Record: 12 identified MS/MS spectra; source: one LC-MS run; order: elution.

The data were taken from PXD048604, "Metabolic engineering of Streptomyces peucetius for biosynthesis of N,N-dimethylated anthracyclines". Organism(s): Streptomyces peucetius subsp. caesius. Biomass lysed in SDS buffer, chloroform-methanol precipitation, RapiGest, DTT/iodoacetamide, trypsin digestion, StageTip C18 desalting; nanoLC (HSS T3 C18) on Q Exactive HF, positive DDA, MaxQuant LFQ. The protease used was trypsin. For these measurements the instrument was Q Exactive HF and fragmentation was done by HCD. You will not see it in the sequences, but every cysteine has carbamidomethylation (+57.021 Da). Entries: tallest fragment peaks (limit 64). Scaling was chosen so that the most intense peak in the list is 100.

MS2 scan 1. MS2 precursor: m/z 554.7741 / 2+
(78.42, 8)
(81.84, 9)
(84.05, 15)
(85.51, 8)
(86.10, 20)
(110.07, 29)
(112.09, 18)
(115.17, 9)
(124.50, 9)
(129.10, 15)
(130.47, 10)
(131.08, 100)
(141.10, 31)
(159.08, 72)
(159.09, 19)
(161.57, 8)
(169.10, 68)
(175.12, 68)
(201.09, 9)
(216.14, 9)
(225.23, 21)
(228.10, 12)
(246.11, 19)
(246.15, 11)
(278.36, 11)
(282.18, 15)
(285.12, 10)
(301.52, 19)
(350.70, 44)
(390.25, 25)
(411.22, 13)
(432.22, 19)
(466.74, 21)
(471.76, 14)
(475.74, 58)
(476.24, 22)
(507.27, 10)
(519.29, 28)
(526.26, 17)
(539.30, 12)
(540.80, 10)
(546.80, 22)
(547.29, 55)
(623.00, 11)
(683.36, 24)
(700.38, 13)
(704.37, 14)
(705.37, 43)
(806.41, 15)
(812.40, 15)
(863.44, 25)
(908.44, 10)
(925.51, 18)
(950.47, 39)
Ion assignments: 175.12: y1 +R, 390.25: y3 +SK, 519.29: y4 +E, 705.37: y5 +W, 806.41: y6 +T, 863.44: y7 +G, 432.22: y7^2+, 950.47: y8 +S, 475.74: y8^2+, 159.08: b2 +SA, 246.11: b3 +S, 466.74: y8-18^2+, 228.10: b3-18, 285.12: b4-18, 131.08: a2, 84.05: imm(E-18), 112.09: imm(R-17), 159.09: imm(W)
Possible identities:
1) SASGTWESKR, probability 0.99
Calculated monoisotopic mass: 1107.5309 Da | Share of listed intensity explained: 49%

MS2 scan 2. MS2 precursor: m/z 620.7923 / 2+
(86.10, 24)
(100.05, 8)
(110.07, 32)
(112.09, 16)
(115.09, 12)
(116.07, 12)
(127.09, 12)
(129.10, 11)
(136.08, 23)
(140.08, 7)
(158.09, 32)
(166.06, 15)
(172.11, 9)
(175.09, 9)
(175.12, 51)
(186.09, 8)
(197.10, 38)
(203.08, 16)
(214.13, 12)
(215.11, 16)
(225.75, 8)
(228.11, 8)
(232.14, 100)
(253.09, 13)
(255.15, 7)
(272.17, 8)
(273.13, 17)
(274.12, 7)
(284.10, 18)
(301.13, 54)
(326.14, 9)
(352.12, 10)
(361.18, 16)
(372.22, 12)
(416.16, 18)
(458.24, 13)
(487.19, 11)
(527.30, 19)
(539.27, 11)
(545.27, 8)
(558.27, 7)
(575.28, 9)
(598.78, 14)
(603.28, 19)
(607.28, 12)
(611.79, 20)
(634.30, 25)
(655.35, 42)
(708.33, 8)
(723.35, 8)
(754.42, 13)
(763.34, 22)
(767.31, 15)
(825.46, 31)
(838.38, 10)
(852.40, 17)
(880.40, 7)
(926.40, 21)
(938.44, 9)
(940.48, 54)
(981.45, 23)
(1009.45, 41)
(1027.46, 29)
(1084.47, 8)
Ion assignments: 175.12: y1 +R, 232.14: y2 +G, 361.18: y3 +E, 634.30: y5 +CI, 763.34: y6 +E, 926.40: y7 +Y, 1027.46: y8 +T, 214.13: b2 +GR, 607.28: b5 +TYE, 767.31: b6 +C, 880.40: b7 +I, 1009.45: b8 +E, 158.09: y1-17, 215.11: y2-17, 197.10: b2-17, 852.40: a7, 611.79: precursor-18^2+, 274.12: internal-CI, 86.10: imm(L/I), 112.09: imm(R-17), 136.08: imm(Y)
Possible identities:
1) GRTYECIEGR, probability 0.99
Calculated monoisotopic mass: 1239.5666 Da | Share of listed intensity explained: 46%

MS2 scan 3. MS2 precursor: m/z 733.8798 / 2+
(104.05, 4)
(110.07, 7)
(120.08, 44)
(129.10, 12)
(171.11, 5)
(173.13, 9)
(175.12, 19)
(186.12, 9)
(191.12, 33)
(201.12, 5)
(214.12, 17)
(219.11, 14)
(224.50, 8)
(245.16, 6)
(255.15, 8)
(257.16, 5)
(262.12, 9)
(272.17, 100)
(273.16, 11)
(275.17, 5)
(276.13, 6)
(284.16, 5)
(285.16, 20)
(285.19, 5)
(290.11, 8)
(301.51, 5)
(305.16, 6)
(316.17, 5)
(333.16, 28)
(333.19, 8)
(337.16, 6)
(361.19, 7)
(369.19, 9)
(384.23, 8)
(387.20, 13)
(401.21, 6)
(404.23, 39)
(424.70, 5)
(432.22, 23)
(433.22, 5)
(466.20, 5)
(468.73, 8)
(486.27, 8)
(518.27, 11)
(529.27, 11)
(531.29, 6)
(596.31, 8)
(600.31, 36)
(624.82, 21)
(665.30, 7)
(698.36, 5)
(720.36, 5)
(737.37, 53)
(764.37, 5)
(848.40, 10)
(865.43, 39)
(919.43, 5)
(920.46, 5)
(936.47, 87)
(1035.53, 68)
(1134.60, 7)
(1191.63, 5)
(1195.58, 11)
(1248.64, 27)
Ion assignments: 175.12: y1 +R, 272.17: y2 +P, 401.21: y3 +E, 529.27: y4 +Q, 600.31: y5 +A, 737.37: y6 +H, 865.43: y7 +Q, 433.22: y7^2+, 936.47: y8 +A, 468.73: y8^2+, 1035.53: y9 +V, 518.27: y9^2+, 1134.60: y10 +V, 1191.63: y11 +G, 596.31: y11^2+, 1248.64: y12 +G, 624.82: y12^2+, 698.36: y13^2+ +F, 219.11: b2 +AF, 276.13: b3 +G, 333.16: b4 +G, 432.22: b5 +V, 531.29: b6 +V, 1195.58: b12, 255.15: y2-17, 848.40: y7-17, 424.70: y7-17^2+, 919.43: y8-17, 191.12: a2, 305.16: a4, 404.23: a5, 171.11: internal-VA, 214.12: internal-GGV, 262.12: internal-FGG, 337.16: internal-AQH, 361.19: internal-FGGV, 466.20: internal-HAQE, 110.07: imm(H), 120.08: imm(F)
Possible identities:
1) AFGGVVAQHAQEPR, probability 0.99
Calculated monoisotopic mass: 1465.7426 Da | Share of listed intensity explained: 81%

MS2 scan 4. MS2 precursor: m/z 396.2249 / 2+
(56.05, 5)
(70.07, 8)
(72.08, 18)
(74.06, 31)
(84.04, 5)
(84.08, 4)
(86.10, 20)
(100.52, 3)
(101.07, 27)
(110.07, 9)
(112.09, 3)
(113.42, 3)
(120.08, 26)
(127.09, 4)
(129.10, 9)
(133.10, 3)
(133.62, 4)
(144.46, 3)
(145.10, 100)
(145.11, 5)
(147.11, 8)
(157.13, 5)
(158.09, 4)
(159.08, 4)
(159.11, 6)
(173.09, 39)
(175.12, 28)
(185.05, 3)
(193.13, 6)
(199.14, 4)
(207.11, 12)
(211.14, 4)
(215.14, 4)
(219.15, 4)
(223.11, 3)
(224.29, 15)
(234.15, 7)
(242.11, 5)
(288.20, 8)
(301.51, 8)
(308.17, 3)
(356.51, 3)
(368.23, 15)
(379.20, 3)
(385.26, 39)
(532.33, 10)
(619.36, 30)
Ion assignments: 175.12: y1 +R, 288.20: y2 +L, 385.26: y3 +P, 532.33: y4 +F, 619.36: y5 +S, 173.09: b2 +TA, 158.09: y1-17, 368.23: y3-17, 242.11: b3-18, 74.06: a1, 145.10: a2, 159.08: internal-AS, 211.14: internal-PL, 70.07: imm(P), 86.10: imm(L/I), 112.09: imm(R-17), 120.08: imm(F)
Possible identities:
1) TASFPLR, probability 0.99
Calculated monoisotopic mass: 790.4337 Da | Share of listed intensity explained: 65%

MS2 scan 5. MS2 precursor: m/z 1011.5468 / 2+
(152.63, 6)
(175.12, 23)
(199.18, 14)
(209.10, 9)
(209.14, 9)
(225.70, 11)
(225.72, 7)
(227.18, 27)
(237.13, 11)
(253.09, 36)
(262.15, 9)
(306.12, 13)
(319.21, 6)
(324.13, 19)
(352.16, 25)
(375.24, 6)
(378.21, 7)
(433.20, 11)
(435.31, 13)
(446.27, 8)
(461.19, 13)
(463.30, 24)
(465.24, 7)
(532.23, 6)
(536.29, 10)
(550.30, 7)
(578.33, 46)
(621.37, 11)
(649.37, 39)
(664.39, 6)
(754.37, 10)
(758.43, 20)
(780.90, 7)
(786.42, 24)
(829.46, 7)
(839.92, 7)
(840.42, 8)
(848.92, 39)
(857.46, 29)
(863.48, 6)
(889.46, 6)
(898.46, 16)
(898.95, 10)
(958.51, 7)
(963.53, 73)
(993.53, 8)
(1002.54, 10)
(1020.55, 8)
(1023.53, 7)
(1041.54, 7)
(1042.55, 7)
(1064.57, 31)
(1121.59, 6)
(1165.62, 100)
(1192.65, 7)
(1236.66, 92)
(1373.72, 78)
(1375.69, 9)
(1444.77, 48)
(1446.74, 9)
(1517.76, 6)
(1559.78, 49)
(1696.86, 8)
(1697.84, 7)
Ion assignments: 175.12: y1 +R, 262.15: y2 +S, 375.24: y3 +L, 446.27: y4 +A, 664.39: y6 +AF, 963.53: y9 +PTT, 1064.57: y10 +T, 1165.62: y11 +T, 1236.66: y12 +A, 1373.72: y13 +H, 1444.77: y14 +A, 1559.78: y15 +D, 1696.86: y16 +H, 848.92: y16^2+, 898.46: y17^2+ +V, 227.18: b2 +IL, 463.30: b4 +VH, 578.33: b5 +D, 649.37: b6 +A, 786.42: b7 +H, 857.46: b8 +A, 958.51: b9 +T, 839.92: y16-18^2+, 840.42: y16-17^2+, 889.46: y17-18^2+, 1041.54: b10-18, 199.18: a2, 435.31: a4, 621.37: a6, 758.43: a7, 1002.54: precursor-18^2+, 209.10: internal-AH, 209.14: internal-VH-28, 237.13: internal-VH, 253.09: internal-HD, 324.13: internal-HDA, 352.16: internal-VHD, 461.19: internal-HDAH, 465.24: internal-LVHD, 1042.55: b10-18 iso1
Possible identities:
1) ILVHDAHATTPTTAFALSR, probability 0.99
Calculated monoisotopic mass: 2021.0694 Da | Share of listed intensity explained: 84%

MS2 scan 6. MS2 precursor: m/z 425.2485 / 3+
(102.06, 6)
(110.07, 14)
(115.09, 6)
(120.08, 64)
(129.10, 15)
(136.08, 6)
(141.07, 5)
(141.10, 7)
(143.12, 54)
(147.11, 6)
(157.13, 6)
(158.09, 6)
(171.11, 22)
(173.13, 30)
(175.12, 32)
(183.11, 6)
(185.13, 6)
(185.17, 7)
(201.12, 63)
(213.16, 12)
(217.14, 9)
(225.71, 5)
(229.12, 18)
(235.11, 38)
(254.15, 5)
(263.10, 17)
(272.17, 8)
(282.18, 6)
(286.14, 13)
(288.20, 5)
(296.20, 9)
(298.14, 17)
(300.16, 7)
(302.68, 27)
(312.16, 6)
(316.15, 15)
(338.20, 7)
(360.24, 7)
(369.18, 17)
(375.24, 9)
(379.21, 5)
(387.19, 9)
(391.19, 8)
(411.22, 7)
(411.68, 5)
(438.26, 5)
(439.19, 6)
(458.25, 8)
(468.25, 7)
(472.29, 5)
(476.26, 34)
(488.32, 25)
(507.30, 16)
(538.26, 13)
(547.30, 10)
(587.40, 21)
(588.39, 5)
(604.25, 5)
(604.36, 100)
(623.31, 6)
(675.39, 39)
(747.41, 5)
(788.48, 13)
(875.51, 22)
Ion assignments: 147.11: y1 +K, 360.24: y3 +GR, 507.30: y4 +F, 604.36: y5 +P, 302.68: y5^2+, 675.39: y6 +A, 338.20: y6^2+, 788.48: y7 +L, 875.51: y8 +S, 438.26: y8^2+, 171.11: b2 +VA, 286.14: b3 +D, 129.10: y1-18, 468.25: b5-18, 143.12: a2, 157.13: internal-LA-28, 173.13: internal-LS-28, 183.11: internal-LS-18, 185.13: internal-LA, 201.12: internal-LS, 229.12: internal-DL, 282.18: internal-LAP, 298.14: internal-DLS-18, 300.16: internal-ADL, 316.15: internal-DLS, 387.19: internal-ADLS, 120.08: imm(F)
Possible identities:
1) VADLSLAPFGRK, probability 0.99
Calculated monoisotopic mass: 1272.7190 Da | Share of listed intensity explained: 60%

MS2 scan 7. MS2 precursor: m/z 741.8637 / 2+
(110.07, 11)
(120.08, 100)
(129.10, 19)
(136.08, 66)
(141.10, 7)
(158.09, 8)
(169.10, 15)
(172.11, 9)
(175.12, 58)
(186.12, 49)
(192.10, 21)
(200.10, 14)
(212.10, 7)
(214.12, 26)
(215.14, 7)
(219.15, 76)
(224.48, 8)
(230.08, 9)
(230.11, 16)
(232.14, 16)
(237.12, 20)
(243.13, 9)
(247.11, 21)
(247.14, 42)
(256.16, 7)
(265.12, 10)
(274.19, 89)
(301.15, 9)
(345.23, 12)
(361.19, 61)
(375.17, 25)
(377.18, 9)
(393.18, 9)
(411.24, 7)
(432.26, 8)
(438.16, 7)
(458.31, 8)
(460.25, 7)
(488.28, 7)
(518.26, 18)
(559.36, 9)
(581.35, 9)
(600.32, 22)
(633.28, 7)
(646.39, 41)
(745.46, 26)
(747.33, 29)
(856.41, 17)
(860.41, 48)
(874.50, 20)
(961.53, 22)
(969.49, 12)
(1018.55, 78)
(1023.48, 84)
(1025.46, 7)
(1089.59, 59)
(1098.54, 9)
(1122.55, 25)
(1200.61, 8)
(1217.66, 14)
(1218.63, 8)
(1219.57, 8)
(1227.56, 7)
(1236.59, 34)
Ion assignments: 175.12: y1 +R, 274.19: y2 +V, 518.26: y4 +ED, 633.28: y5 +D, 747.33: y6 +N, 860.41: y7 +L, 1023.48: y8 +Y, 1122.55: y9 +V, 1236.59: y10 +N, 247.14: b2 +FV, 361.19: b3 +N, 460.25: b4 +V, 158.09: y1-17, 1219.57: y10-17, 219.15: a2, 432.26: a4, 186.12: internal-VN-28, 214.12: internal-VN, 377.18: internal-NVY, 120.08: imm(F), 136.08: imm(Y)
Possible identities:
1) FVNVYLNDEDVR, probability 0.99
Calculated monoisotopic mass: 1481.7151 Da | Share of listed intensity explained: 56%
Likely interfering peptide: YTQAGSEVSTLLGR, charge 2, m/z 741.39; its peaks: 232.14: y2, 265.12: b2, 345.23: y3, 393.18: b3, 458.31: y4, 559.36: y5, 646.39: y6, 745.46: y7, 874.50: y8, 961.53: y9, 1018.55: y10, 1089.59: y11

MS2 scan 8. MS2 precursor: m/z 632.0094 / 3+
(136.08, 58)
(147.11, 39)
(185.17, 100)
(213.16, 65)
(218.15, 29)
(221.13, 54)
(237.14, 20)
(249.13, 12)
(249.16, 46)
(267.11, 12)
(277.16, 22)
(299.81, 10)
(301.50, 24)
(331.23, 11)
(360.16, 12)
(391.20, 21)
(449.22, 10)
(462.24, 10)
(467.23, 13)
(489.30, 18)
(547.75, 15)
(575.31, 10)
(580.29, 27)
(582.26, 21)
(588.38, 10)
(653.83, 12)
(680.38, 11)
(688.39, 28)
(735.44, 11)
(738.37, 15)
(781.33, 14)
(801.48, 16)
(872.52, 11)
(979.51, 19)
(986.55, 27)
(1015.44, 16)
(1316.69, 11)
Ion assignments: 147.11: y1 +K, 218.15: y2 +A, 331.23: y3 +L, 489.30: y5 +SA, 588.38: y6 +V, 735.44: y7 +F, 979.51: y9 +DE, 1316.69: y12 +SIH, 213.16: b2 +VL, 580.29: b10^2+, 653.83: b11^2+ +F, 185.17: a2, 237.14: internal-VH, 267.11: internal-HE, 467.23: internal-HESI
Possible identities:
1) VLVHESIHDEFVSALAK, probability 0.99
Calculated monoisotopic mass: 1892.9996 Da | Share of listed intensity explained: 46%
Likely interfering peptide: IYNALLQAAASK, charge 2, m/z 631.86; its peaks: 277.16: b2, 391.20: b3, 575.31: y6, 688.39: y7, 872.52: y9

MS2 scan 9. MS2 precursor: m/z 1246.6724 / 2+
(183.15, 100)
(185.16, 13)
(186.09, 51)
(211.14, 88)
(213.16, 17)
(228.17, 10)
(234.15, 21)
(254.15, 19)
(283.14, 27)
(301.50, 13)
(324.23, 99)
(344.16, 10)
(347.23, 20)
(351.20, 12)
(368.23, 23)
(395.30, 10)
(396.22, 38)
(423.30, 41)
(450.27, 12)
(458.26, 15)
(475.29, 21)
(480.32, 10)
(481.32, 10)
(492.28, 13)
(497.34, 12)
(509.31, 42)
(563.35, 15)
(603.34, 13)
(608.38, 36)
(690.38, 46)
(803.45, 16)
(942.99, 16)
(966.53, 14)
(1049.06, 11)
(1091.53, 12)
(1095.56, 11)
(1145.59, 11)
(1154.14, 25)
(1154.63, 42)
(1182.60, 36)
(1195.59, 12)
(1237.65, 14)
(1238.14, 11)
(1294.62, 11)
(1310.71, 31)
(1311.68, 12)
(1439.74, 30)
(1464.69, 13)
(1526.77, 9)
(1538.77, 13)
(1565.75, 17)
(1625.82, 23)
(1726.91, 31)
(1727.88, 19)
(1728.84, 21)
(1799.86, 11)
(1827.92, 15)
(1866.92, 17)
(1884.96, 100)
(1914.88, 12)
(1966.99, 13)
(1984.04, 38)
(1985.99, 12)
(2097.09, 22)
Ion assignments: 234.15: y2 +SK, 347.23: y3 +L, 475.29: y4 +Q, 603.34: y5 +Q, 690.38: y6 +S, 803.45: y7 +L, 966.53: y8 +Y, 1095.56: y9 +E, 1182.60: y10 +S, 1439.74: y12 +EK, 1625.82: y14 +SV, 1726.91: y15 +T, 1827.92: y16 +T, 1884.96: y17 +G, 942.99: y17^2+, 1984.04: y18 +V, 2097.09: y19 +L, 1049.06: y19^2+, 1154.14: y21^2+ +PI, 186.09: b2 +GQ, 283.14: b3 +P, 396.22: b4 +I, 509.31: b5 +L, 608.38: b6 +V, 1310.71: b13, 458.26: y4-17, 1866.92: y17-18, 1966.99: y18-17, 492.28: b5-17, 368.23: a4, 481.32: a5, 1237.65: precursor-18^2+, 1238.14: precursor-17^2+, 183.15: internal-PI-28, 185.16: internal-LV-28, 211.14: internal-PI, 213.16: internal-LV, 324.23: internal-PIL, 344.16: internal-SQQ, 423.30: internal-PILV, 480.32: internal-PILVG
Possible identities:
1) GQPILVGTTSVEKSEYLSQQLSK, probability 0.99
Calculated monoisotopic mass: 2491.3170 Da | Share of listed intensity explained: 79%

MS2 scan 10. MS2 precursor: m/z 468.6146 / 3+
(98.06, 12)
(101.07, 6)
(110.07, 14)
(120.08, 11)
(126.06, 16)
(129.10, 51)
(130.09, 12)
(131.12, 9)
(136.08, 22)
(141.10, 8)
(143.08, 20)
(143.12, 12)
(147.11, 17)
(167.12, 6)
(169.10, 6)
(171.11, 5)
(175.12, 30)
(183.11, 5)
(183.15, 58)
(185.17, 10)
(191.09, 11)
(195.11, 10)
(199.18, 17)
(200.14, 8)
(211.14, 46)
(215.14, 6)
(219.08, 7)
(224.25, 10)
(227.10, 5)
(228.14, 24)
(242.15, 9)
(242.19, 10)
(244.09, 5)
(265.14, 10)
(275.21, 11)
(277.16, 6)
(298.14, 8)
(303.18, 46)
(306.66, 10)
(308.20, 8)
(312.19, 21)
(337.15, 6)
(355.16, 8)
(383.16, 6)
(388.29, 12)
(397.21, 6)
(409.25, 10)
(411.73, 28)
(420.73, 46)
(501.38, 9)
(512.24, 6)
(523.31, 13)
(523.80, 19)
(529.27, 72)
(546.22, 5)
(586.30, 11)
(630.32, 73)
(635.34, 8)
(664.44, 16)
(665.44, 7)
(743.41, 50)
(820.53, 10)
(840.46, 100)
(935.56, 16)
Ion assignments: 147.11: y1 +K, 275.21: y2 +K, 388.29: y3 +L, 501.38: y4 +I, 664.44: y5 +Y, 820.53: y7 +GV, 935.56: y8 +D, 228.14: b3 +GGL, 129.10: y1-18, 130.09: y1-17, 523.31: y9-18^2+, 523.80: y9-17^2+, 200.14: a3, 101.07: imm(Q), 136.08: imm(Y)
Possible identities:
1) GGLIQDGVYILKK, probability 0.99
Calculated monoisotopic mass: 1402.8184 Da | Share of listed intensity explained: 21%

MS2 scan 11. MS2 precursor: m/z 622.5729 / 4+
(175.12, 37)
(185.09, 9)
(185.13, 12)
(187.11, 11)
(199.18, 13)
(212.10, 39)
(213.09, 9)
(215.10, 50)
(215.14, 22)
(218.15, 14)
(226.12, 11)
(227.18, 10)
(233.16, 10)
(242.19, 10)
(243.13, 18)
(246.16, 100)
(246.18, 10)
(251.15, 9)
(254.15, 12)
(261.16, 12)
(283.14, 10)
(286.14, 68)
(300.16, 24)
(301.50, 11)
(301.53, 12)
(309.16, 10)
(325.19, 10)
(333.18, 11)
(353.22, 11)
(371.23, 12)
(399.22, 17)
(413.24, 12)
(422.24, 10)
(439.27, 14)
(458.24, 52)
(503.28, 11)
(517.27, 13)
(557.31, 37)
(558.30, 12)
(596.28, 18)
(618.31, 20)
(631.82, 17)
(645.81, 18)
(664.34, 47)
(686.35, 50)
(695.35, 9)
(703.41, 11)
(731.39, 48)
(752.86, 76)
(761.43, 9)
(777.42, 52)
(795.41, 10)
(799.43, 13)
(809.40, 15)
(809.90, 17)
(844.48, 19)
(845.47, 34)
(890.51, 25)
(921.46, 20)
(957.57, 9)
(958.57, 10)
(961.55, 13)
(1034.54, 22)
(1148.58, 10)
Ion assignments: 175.12: y1 +R, 246.16: y2 +A, 458.24: y4 +PD, 557.31: y5 +V, 686.35: y6 +E, 799.43: y7 +I, 261.16: b2 +FL, 596.28: b12^2+, 645.81: b13^2+ +V, 695.35: b14^2+ +V, 752.86: b15^2+ +D, 809.40: b16^2+ +L, 333.18: b6-18^2+, 233.16: a2, 618.31: precursor-17^4+, 300.16: internal-LAD, 399.22: internal-VDLA, 413.24: internal-DLAI, 809.90: b16^2+ iso1
Possible identities:
1) FLADHVAAHGDGVVDLAIEVPDAR, probability 0.99
Calculated monoisotopic mass: 2486.2554 Da | Share of listed intensity explained: 40%

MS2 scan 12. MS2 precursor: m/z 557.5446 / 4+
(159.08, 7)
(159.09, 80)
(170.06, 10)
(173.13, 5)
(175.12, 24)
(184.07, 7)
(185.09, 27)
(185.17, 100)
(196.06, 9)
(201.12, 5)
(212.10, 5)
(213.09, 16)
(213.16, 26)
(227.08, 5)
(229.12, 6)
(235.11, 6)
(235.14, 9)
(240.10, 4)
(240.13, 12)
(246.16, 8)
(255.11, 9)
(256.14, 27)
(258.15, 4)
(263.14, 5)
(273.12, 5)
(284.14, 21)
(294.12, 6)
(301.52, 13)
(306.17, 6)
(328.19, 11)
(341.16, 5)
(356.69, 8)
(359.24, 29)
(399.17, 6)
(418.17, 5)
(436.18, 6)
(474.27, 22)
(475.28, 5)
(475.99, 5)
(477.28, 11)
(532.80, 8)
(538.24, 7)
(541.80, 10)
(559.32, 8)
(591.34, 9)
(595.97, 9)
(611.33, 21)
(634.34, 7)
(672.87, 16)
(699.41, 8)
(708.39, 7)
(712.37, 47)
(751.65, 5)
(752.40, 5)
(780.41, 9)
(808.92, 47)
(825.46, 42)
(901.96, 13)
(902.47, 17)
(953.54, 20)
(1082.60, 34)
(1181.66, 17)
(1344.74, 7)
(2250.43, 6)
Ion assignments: 175.12: y1 +R, 246.16: y2 +A, 359.24: y3 +L, 474.27: y4 +D, 306.17: y5^2+ +H, 712.37: y6 +T, 356.69: y6^2+, 825.46: y7 +L, 953.54: y8 +K, 477.28: y8^2+, 1082.60: y9 +E, 541.80: y9^2+, 1181.66: y10 +V, 591.34: y10^2+, 1344.74: y11 +Y, 672.87: y11^2+, 708.39: y12^2+ +A, 780.41: y14^2+ +GS, 901.96: y16^2+ +WG, 213.16: b2 +VI, 328.19: b3 +D, 808.92: b15^2+, 229.12: y4-17^2+, 532.80: y9-18^2+, 185.17: a2, 159.08: internal-SA, 185.09: internal-DP-28, 213.09: internal-DP, 235.11: internal-AY, 235.14: internal-YV-28, 240.13: internal-EK-18, 256.14: internal-PW-28, 258.15: internal-EK, 263.14: internal-YV, 273.12: internal-GGSA, 284.14: internal-PW, 399.17: internal-DPW, 159.09: imm(W), 902.47: y16^2+ iso1
Possible identities:
1) VIDPWGGSAYVEKLTHDLAR, probability 0.99
Calculated monoisotopic mass: 2226.1433 Da | Share of listed intensity explained: 81%